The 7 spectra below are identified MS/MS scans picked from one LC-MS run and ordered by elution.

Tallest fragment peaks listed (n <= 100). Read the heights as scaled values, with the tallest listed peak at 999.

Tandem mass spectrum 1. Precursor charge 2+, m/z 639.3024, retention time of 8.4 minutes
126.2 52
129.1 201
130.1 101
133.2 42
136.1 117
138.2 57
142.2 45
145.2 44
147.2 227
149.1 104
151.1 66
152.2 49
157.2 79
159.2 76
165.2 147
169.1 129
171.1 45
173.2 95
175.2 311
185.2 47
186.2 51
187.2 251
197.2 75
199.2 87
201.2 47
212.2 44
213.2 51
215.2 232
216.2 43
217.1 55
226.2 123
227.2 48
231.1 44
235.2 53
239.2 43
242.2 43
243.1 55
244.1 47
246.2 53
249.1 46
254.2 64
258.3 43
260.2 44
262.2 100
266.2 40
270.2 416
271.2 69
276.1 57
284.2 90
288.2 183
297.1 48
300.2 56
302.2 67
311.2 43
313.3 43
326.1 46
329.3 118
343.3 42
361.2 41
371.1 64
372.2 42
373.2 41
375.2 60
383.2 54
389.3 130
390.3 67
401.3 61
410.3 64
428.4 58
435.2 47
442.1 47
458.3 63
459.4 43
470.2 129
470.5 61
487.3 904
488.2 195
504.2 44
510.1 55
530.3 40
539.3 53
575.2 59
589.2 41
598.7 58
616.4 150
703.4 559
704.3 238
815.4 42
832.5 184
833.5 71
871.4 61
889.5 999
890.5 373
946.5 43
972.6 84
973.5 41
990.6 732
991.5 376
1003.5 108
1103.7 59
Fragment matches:
| m/z | ion |
|---|---|
| 262.2 | y2 +SR |
| 487.3 | y4 +PQ |
| 616.4 | y5 +E |
| 703.4 | y6 +S |
| 832.5 | y7 +E |
| 889.5 | y8 +G |
| 990.6 | y9 +T |
| 288.2 | b3 +SSL |
| 389.3 | b4 +T |
| 815.4 | y7-NH3 |
| 972.6 | y9-H2O |
| 270.2 | b3-H2O |
| 147.2 | a2 |
| 260.2 | a3 |
| 361.2 | a4 |
| 175.2 | y1 or b2 |
| 488.2 | y4 13C |
| 704.3 | y6 13C |
| 833.5 | y7 13C |
| 890.5 | y8 13C |
| 991.5 | y9 13C |
Sequences that fit:
1. SSLTGESEPQSR | 0.99
Mass error: +0.6 ppm; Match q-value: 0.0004; Neutral mass: 1276.590 Da; Termini: one end was not made by the enzyme

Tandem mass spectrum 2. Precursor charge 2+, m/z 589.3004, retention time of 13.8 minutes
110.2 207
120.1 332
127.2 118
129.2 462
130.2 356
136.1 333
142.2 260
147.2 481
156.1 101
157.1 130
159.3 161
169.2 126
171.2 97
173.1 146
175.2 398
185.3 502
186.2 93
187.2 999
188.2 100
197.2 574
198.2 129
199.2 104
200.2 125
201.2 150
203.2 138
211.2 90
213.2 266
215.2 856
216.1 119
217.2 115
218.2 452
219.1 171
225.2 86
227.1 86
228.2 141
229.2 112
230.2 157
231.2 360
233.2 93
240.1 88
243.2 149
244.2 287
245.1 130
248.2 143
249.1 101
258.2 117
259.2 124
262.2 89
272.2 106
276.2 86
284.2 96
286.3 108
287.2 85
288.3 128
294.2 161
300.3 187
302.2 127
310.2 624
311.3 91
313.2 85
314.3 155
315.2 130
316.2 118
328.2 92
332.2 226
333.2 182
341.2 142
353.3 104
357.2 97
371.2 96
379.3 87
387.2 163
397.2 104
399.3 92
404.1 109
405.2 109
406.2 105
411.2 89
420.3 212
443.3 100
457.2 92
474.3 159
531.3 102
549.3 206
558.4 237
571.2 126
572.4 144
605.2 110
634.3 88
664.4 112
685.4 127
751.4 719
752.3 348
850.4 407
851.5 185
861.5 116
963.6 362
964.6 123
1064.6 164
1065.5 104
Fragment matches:
| m/z | ion |
|---|---|
| 147.2 | y1 +K |
| 218.2 | y2 +A |
| 420.3 | y4 +SD |
| 549.3 | y5 +E |
| 664.4 | y6 +D |
| 751.4 | y7 +S |
| 850.4 | y8 +V |
| 963.6 | y9 +L |
| 1064.6 | y10 +T |
| 215.2 | b2 +IT |
| 328.2 | b3 +L |
| 129.2 | y1-H2O |
| 200.2 | y2-H2O |
| 201.2 | y2-NH3 |
| 531.3 | y5-H2O |
| 197.2 | b2-H2O |
| 310.2 | b3-H2O |
| 187.2 | a2 |
| 300.3 | a3 |
| 752.3 | y7 13C |
| 851.5 | y8 13C |
| 964.6 | y9 13C |
| 1065.5 | y10 13C |
Sequences that fit:
1. ITLVSDESDAK | 0.99
Mass error: -1.0 ppm; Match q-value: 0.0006; Protein: RNA helicase (LOC552515, A0A7M7RBS2); Neutral mass: 1176.586 Da; Termini: one end was not made by the enzyme

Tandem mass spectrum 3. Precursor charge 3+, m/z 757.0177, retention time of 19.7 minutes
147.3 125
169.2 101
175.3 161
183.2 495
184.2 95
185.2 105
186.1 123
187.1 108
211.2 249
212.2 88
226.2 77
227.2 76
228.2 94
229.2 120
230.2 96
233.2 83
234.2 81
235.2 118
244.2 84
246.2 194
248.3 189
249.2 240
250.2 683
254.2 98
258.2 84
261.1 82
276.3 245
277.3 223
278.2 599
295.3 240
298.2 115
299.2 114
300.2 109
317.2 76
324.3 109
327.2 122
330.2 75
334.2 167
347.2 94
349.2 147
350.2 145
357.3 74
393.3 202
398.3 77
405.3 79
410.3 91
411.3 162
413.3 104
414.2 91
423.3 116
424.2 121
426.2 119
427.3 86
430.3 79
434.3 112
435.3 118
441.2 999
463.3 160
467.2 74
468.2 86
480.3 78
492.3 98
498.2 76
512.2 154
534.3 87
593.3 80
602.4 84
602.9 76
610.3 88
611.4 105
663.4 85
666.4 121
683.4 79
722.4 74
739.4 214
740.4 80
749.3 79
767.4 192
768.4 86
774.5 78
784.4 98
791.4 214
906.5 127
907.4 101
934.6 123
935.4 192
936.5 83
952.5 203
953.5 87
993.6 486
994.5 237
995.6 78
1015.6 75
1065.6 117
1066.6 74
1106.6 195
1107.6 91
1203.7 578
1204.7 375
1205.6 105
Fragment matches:
| m/z | ion |
|---|---|
| 175.3 | y1 +R |
| 276.3 | y2 +T |
| 405.3 | y3 +E |
| 534.3 | y4 +E |
| 663.4 | y5 +E |
| 791.4 | y6 +Q |
| 906.5 | y7 +D |
| 993.6 | y8 +S |
| 1106.6 | y9 +L |
| 1203.7 | y10 +P |
| 602.4 | y10^2+ |
| 683.4 | b6 |
| 784.4 | b7 +T |
| 441.2 | b8^2+ +P |
| 952.5 | b9 +A |
| 1065.6 | b10 +I |
| 739.4 | b14^2+ |
| 774.5 | y6-NH3 |
| 593.3 | y10-H2O^2+ |
| 327.2 | b3-NH3 |
| 413.3 | b4-H2O |
| 666.4 | b6-NH3 |
| 767.4 | b7-NH3 |
| 935.4 | b9-NH3 |
| 768.4 | b7-NH3 13C |
| 936.5 | b9-NH3 13C |
| 953.5 | b9 13C |
| 994.5 | y8 13C |
| 1066.6 | b10 13C |
| 1107.6 | y9 13C |
| 1204.7 | y10 13C |
Sequences that fit:
1. QTNSHDTPAIPLSDQEEETR as its M+1 isotope | 0.99
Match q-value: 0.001; Protein: Uncharacterized protein LOC100577325 isoform X1 (100577325, A0A7M7GDK4); Neutral mass: 2268.031 Da (M+1 peak)

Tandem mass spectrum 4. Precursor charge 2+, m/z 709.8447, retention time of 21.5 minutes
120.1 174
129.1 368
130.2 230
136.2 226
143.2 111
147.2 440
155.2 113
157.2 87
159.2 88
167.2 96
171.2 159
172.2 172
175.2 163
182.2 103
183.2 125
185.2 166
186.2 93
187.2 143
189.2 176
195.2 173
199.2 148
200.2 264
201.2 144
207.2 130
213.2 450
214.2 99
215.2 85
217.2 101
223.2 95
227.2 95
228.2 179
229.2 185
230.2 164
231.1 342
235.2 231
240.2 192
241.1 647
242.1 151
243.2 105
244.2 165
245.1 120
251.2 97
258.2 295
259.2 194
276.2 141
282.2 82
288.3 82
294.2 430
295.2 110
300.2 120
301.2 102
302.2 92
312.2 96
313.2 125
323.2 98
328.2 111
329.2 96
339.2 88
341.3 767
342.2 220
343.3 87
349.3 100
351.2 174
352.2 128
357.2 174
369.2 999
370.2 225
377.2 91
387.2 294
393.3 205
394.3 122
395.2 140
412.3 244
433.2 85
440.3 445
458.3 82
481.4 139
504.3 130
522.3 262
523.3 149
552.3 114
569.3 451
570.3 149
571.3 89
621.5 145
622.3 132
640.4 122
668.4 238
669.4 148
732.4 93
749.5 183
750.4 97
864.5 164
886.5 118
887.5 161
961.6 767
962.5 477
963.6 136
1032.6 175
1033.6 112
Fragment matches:
| m/z | ion |
|---|---|
| 147.2 | y1 +K |
| 294.2 | y2 +F |
| 393.3 | y3 +V |
| 522.3 | y4 +E |
| 621.5 | y5 +V |
| 749.5 | y6 +Q |
| 864.5 | y7 +D |
| 961.6 | y8 +P |
| 1032.6 | y9 +A |
| 387.2 | b3 +EEQ |
| 458.3 | b4 +A |
| 129.1 | y1-H2O |
| 276.2 | y2-H2O |
| 504.3 | y4-H2O |
| 732.4 | y6-NH3 |
| 241.1 | b2-H2O |
| 369.2 | b3-H2O |
| 440.3 | b4-H2O |
| 231.1 | a2 |
| 120.1 | imm F |
| 750.4 | y6 13C |
| 962.5 | y8 13C |
| 1033.6 | y9 13C |
Sequences that fit:
1. EEQAPDQVEVFK | 0.99
Mass error: +1.6 ppm; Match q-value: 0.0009; Protein: Translationally-controlled tumor protein homolog (411832, A0A7M7TF95); Neutral mass: 1417.675 Da; Termini: one end was not made by the enzyme

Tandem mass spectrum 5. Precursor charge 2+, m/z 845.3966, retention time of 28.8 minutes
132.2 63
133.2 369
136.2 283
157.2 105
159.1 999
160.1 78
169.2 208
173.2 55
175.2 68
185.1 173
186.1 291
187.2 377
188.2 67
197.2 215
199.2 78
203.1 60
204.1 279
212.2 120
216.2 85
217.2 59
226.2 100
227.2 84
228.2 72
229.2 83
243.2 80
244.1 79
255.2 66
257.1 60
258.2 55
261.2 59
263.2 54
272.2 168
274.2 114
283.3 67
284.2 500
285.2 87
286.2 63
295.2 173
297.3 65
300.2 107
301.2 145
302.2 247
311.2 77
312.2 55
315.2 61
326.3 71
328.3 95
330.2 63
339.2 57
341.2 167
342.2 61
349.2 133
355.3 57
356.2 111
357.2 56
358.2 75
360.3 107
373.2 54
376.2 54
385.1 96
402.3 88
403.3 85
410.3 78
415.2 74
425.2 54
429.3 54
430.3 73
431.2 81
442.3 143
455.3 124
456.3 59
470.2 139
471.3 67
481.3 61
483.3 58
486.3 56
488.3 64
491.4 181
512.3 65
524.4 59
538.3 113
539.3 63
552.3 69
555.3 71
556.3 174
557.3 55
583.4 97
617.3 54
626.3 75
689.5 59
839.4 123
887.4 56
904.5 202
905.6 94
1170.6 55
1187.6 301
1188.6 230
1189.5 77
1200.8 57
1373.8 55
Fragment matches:
| m/z | ion |
|---|---|
| 133.2 | y1 +N |
| 204.1 | y2 +A |
| 349.2 | b3 +YGK |
| 402.3 | b7^2+ |
| 904.5 | b8 +T |
| 1187.6 | b11 +PAD |
| 1373.8 | b12 +W |
| 186.1 | y2-H2O |
| 187.2 | y2-NH3 |
| 300.2 | y3-NH3 |
| 486.3 | y4-NH3 |
| 203.1 | b2-H2O |
| 429.3 | b4-NH3 |
| 1170.6 | b11-NH3 |
| 159.1 | imm W |
| 905.6 | b8 13C |
| 1188.6 | b11 13C |
Sequences that fit:
1. YGKPNENTPADWLAN | 0.99
Mass error: -0.5 ppm; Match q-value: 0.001; Protein: H/ACA ribonucleoprotein complex subunit 4 (LOC413805, A0A7M7H2M4); Neutral mass: 1688.779 Da; Termini: one end was not made by the enzyme

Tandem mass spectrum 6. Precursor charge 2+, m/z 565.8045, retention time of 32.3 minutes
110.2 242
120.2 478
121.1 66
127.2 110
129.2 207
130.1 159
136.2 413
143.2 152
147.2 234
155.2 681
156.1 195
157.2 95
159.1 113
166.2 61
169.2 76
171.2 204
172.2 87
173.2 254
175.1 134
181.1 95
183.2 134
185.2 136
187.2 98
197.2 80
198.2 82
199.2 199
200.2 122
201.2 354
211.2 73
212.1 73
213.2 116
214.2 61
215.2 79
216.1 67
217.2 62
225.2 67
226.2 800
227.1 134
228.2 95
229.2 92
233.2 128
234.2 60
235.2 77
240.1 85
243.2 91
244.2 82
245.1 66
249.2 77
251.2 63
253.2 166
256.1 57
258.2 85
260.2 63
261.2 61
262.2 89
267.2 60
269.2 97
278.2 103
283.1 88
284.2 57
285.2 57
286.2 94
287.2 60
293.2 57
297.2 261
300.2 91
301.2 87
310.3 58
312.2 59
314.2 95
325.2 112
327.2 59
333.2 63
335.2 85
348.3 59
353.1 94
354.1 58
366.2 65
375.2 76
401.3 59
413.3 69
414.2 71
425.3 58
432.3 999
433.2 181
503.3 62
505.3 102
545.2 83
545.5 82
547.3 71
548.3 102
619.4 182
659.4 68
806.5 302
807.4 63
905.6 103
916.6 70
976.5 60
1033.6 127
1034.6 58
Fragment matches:
| m/z | ion |
|---|---|
| 147.2 | y1 +K |
| 278.2 | y2 +M |
| 335.2 | y3 +G |
| 432.3 | y4 +P |
| 375.2 | y7^2+ +GFL |
| 806.5 | y8 +G |
| 905.6 | y9 +V |
| 976.5 | y10 +A |
| 1033.6 | y11 +G |
| 155.2 | b2 +PG |
| 226.2 | b3 +A |
| 325.2 | b4 +V |
| 129.2 | y1-H2O |
| 260.2 | y2-H2O |
| 414.2 | y4-H2O |
| 127.2 | a2 |
| 198.2 | a3 |
| 297.2 | a4 |
| 120.2 | imm F |
| 433.2 | y4 13C |
| 807.4 | y8 13C |
| 1034.6 | y11 13C |
Sequences that fit:
1. PGAVGGFLPGMK | 0.99
Mass error: -0.8 ppm; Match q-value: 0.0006; Protein: RNA-splicing ligase RtcB homolog (409653, A0A7M7R611); Neutral mass: 1129.594 Da

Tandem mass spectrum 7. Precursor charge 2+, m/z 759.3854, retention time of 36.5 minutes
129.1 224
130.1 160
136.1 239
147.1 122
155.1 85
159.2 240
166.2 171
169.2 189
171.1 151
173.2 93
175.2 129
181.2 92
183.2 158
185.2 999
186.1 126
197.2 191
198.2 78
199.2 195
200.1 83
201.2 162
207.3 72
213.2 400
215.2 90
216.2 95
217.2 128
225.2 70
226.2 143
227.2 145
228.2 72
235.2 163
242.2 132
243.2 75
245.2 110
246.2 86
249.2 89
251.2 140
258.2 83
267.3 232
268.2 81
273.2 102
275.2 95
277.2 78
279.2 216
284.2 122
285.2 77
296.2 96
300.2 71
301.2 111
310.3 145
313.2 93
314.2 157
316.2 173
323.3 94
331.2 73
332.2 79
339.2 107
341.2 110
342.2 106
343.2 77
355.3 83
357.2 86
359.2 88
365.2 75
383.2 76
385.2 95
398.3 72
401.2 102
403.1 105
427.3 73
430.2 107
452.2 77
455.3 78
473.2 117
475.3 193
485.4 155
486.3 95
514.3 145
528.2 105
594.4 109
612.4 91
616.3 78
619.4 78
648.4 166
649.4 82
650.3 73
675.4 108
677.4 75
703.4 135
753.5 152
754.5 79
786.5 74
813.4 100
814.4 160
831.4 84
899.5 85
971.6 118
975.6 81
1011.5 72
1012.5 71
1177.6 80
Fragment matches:
| m/z | ion |
|---|---|
| 166.2 | y1 +F |
| 279.2 | y2 +L |
| 475.3 | y4 +PV |
| 612.4 | y5 +H |
| 975.6 | y8 +AEY |
| 1177.6 | y10 +SD |
| 213.2 | b2 +VI |
| 341.2 | b3 +Q |
| 594.4 | y5-H2O |
| 323.3 | b3-H2O |
| 185.2 | a2 |
| 313.2 | a3 |
| 136.1 | imm Y |
Sequences that fit:
1. VIQSDAEYHPVLF | 0.85
Mass error: +0.0 ppm; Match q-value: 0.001; Protein: Actin-like protein 6B (LOC552824, A0A7M7R975); Neutral mass: 1516.756 Da; Termini: one end was not made by the enzyme

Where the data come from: Derived from Apis mellifera. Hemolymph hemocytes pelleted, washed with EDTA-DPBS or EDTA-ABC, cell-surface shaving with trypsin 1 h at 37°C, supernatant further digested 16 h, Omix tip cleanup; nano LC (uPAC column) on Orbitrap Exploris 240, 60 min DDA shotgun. Sample conditions: material: hemocytes; extract: cell-surface tryptic shaving peptides. The proteins underwent trypsin digestion. Mass spectrometer: Orbitrap Exploris 240. Fragmentation method: HCD. Fragment tolerance: 0.5 m/z.